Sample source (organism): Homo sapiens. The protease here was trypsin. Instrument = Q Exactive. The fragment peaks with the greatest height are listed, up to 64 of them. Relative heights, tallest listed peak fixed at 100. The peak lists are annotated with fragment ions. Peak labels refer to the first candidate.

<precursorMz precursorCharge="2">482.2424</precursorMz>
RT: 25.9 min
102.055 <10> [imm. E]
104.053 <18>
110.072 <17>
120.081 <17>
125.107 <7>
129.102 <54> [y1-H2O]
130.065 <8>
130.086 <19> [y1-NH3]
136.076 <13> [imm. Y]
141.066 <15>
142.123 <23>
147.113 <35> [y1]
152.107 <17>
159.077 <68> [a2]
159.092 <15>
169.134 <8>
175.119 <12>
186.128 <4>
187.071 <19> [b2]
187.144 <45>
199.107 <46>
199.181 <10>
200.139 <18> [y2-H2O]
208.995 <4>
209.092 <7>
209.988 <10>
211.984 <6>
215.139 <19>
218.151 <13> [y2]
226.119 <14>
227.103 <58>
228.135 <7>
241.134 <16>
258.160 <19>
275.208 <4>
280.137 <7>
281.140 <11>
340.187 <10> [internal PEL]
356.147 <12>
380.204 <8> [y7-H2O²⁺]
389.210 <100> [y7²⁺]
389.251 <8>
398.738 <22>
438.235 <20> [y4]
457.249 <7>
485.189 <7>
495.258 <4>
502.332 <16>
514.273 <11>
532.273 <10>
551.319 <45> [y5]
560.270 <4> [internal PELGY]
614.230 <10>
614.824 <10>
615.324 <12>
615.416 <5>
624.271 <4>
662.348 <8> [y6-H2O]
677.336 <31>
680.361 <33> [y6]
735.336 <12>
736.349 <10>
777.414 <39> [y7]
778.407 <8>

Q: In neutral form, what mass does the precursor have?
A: The m/z less the proton mass (1.00728), all multiplied by 2, is 962.470 Da.

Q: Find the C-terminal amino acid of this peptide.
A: Lysine, K.

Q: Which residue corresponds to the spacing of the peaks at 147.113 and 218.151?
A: The gap is 71.038, which matches alanine (A), residue mass 71.037.

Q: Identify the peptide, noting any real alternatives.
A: DAPELGYAK [confident, 99%]

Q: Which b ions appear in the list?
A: b2.